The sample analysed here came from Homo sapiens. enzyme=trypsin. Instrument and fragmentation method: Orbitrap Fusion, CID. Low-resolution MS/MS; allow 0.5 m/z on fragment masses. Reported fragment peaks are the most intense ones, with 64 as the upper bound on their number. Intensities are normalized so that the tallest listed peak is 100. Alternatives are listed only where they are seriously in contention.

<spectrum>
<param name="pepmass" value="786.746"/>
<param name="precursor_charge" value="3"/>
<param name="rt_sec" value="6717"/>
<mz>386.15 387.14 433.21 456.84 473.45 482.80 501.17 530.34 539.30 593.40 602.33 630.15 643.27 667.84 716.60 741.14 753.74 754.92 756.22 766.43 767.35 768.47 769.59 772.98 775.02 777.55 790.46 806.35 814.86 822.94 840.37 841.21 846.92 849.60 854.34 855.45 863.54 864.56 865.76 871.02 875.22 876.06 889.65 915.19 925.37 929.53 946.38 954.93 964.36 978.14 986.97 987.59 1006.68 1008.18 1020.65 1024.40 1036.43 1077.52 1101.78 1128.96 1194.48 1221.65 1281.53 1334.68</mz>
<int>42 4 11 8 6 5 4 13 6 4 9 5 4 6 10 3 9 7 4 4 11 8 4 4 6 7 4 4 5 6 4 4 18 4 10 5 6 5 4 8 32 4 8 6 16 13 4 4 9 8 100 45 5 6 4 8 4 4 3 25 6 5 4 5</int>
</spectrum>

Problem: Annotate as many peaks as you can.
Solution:
mz,ion
386.15,y3
501.17,y4
630.15,y5
767.35,y6
854.34,y7
925.37,y8
1024.40,y9
1194.48,y11
1281.53,y12
643.27,b4
806.35,b5
863.54,b6
1077.52,b8
1221.65,b10
1334.68,b11
667.84,b11 2+
929.53,b16 2+
986.97,b17 2+
602.33,b10-H2O 2+
978.14,b17-H2O 2+
387.14,y3 isotope
855.45,y7 isotope

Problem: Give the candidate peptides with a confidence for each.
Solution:
- (tmt)-LAQTYGTLSGLVASHEDPNR, very high

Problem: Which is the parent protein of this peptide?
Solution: EMILIN-3 (EMILIN3, Q9NT22), residues 193 to 212.

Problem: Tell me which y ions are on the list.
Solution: y3, y4, y5, y6, y7, y8, y9, y11 and y12.